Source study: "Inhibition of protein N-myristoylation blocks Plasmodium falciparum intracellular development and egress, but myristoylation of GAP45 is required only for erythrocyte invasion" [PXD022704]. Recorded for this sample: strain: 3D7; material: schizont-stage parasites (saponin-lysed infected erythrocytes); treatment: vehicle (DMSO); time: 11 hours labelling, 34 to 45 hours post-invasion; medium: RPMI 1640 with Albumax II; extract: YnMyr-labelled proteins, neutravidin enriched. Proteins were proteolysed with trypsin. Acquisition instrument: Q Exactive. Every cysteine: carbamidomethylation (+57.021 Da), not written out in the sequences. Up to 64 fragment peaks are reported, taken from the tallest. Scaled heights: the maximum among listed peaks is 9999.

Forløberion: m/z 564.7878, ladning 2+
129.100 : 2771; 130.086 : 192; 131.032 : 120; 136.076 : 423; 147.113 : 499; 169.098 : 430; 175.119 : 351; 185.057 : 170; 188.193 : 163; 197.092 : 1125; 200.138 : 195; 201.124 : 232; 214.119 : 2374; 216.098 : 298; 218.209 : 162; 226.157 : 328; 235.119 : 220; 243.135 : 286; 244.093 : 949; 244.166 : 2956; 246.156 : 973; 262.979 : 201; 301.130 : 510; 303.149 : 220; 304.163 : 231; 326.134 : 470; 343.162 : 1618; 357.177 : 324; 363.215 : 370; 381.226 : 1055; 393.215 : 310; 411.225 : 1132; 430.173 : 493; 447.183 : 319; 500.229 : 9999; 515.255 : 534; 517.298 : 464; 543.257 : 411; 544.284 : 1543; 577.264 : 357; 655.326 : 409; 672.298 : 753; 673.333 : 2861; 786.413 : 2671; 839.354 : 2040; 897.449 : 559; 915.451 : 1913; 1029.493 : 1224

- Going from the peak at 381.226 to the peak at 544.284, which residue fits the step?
  Taking the difference yields 163.058, in agreement with tyrosine (Y), residue mass 163.063.

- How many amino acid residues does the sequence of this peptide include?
  Peptide length = 9 residues.

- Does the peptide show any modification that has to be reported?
  No, none to report.

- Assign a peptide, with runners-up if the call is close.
  VNELEYHPK (0.99)

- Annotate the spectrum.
  244.166: y2; 673.333: y5; 786.413: y6; 214.119: b2; 915.451: y7; 343.162: b3; 544.284: y4; 1029.493: y8; 197.092: b2-NH3; 381.226: y3; 244.093: int NE; 897.449: y7-H2O; 515.255: y8²⁺; 301.130: int YH; 147.113: y1; 430.173: int EYH; 326.134: b3-NH3; 136.076: Imm-Y; 543.257: int LEYH; 655.326: y5-H2O; 363.215: y3-H2O; 226.157: y2-H2O; 357.177: int NEL; 216.098: int NE-CO; 243.135: int EL; 235.119: int HP; 130.086: y1-NH3

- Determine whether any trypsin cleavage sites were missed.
  Zero.

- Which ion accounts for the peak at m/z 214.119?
  The identity of the m/z 214.119 peak is b2: the first 2 residues (VN), charge 1+.

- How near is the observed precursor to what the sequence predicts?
  Theory gives m/z 564.7878; the error is then -0.1 ppm.

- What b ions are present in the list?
  b2 and b3.